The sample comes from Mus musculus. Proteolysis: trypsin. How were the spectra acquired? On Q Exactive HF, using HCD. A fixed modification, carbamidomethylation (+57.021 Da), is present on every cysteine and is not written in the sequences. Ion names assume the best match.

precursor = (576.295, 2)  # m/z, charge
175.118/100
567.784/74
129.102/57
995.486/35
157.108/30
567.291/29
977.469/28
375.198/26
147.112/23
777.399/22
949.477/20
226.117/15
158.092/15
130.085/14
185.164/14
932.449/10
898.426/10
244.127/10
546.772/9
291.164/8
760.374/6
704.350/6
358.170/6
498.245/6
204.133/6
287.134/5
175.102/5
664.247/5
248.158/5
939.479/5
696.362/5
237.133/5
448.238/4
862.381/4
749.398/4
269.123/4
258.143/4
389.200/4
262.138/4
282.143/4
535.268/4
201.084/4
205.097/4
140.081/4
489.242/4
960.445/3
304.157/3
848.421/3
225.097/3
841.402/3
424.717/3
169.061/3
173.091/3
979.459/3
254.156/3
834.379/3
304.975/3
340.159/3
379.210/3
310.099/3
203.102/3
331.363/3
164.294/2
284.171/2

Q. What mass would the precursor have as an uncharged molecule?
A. 1150.575 Da, calculated as (m/z − 1.00728) × 2.

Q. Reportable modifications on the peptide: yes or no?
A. No, none.

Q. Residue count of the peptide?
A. Length: 10 residues.

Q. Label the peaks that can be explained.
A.
| m/z | ion |
|---|---|
| 175.12 | y1 |
| 304.16 | y2 |
| 375.20 | y3 |
| 704.35 | y6 |
| 841.40 | y7 |
| 898.43 | y8 |
| 995.49 | y9 |
| 498.25 | y9^2 |
| 254.16 | b2 |
| 448.24 | b4 |
| 535.27 | b5 |
| 777.40 | b7 |
| 389.20 | b7^2 |
| 848.42 | b8 |
| 424.72 | b8^2 |
| 977.47 | b9 |
| 489.24 | b9^2 |
| 157.11 | y1-H2O |
| 158.09 | y1-NH3 |
| 287.13 | y2-NH3 |
| 358.17 | y3-NH3 |
| 237.13 | b2-NH3 |
| 760.37 | b7-NH3 |
| 960.45 | b9-NH3 |
| 749.40 | a7 |
| 949.48 | a9 |
| 567.29 | parent-H2O^2 |
| 567.78 | parent-NH3^2 |
| 173.09 | internal EA-CO |
| 201.08 | internal EA |
| 225.10 | internal HS |

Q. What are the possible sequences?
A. {"RPGHSLEAER": "very strong, 99%"}

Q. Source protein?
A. Huntingtin-interacting protein 1-related protein (Hip1r, Q9JKY5), residues 15 to 24.

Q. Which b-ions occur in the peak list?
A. b2, b4, b5, b7, b8 and b9.

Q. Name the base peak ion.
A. The identity of the m/z 175.118 peak is y1: the last residue (R), charge 1+.

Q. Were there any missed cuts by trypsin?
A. Zero missed sites.